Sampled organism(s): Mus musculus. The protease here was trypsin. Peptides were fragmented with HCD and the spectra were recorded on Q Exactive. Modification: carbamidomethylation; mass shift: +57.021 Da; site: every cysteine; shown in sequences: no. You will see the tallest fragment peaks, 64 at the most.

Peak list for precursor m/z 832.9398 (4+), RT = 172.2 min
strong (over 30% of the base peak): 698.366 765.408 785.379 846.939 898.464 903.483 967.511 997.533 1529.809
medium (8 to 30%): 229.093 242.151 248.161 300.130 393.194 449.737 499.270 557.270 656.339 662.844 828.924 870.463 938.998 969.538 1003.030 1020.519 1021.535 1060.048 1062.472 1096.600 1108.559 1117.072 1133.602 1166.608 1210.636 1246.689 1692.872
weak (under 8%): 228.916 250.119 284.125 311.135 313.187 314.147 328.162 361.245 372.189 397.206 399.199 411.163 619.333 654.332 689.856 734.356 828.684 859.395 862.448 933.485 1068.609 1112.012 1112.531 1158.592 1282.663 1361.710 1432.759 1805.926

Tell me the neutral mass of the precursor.
It comes to 3327.730 Da, via (m/z − 1.00728) × 4.

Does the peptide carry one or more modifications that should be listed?
Negative.

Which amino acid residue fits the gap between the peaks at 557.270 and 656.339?
Measured gap 99.069 versus residue mass 99.068: a match to valine (V).

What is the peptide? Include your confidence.
REVGDVEIVVNNAGAIYPADLLSAKDEEITK (0.99)

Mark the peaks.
{"internal NN": 229.093, "internal GAI": 242.151, "y_2": 248.161, "internal PAD": 284.125, "internal NNA": 300.130, "internal VVN": 313.187, "internal NAGA": 314.147, "internal VNN": 328.162, "y_3": 361.245, "b_7^2": 393.194, "internal PADL": 397.206, "internal VNNA": 399.199, "b_8^2": 449.737, "b_9^2": 499.270, "b_5": 557.270, "y_5": 619.333, "b_12-NH3^2": 654.332, "b_6": 656.339, "b_12^2": 662.844, "b_13-NH3^2": 689.856, "b_13^2": 698.366, "y_6": 734.356, "y_14^2": 765.408, "b_7": 785.379, "p-NH3^4": 828.684, "y_15^2": 846.939, "y_7": 862.448, "a_8": 870.463, "b_8": 898.464, "y_16^2": 903.483, "y_8": 933.485, "y_17^2": 938.998, "y_18^2": 967.511, "a_9": 969.538, "b_9": 997.533, "y_19^2": 1003.030, "y_9": 1020.519, "y_20^2": 1060.048, "a_10": 1068.609, "b_10": 1096.600, "y_21-NH3^2": 1108.559, "y_21^2": 1117.072, "y_10": 1133.602, "y_22^2": 1166.608, "b_11": 1210.636, "y_11": 1246.689, "y_12": 1361.710, "y_13": 1432.759, "y_14": 1529.809, "y_15": 1692.872}

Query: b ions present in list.
b5, b6, b7, b8, b9, b10, b11, b12 and b13.